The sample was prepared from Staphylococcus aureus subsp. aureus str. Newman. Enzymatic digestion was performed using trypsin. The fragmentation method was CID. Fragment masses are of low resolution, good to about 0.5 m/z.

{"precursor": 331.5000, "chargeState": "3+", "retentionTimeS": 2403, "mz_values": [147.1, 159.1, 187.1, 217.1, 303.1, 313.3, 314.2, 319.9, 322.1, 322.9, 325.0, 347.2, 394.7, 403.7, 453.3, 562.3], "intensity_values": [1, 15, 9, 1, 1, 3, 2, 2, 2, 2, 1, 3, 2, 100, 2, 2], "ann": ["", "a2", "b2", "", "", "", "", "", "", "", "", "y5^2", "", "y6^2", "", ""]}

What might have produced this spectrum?
  SVIMDHYK [99%]